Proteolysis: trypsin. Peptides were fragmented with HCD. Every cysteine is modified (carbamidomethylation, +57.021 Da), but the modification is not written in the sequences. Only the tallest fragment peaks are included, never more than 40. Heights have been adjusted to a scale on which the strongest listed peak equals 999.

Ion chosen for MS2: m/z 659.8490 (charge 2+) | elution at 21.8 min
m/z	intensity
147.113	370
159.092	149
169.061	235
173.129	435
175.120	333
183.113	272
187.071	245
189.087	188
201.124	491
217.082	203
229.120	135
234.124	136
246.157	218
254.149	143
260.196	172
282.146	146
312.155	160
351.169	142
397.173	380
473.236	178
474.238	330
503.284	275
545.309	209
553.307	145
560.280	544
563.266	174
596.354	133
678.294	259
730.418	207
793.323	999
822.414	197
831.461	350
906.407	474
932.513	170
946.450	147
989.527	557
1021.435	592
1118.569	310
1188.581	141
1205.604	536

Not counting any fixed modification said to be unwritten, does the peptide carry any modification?
No modifications to list.

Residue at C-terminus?
It is lysine (K).

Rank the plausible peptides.
- ISEGTTNLNEIK 0.99

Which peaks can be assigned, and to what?
989.527 -> y9, 1205.604 -> y11, 201.124 -> b2, 173.129 -> a2, 147.113 -> y1, 831.461 -> y7, 1118.569 -> y10, 503.284 -> y4, 183.113 -> b2-H2O, 730.418 -> y6, 260.196 -> y2, 932.513 -> y8, 312.155 -> b3-H2O, 1188.581 -> y11-NH3
Likely interfering peptide: EGLDIDDSEEAK, 2+, precursor 660.80. Ions: 187.071 -> b2, 563.266 -> y5, 678.294 -> y6, 793.323 -> y7, 906.407 -> y8, 1021.435 -> y9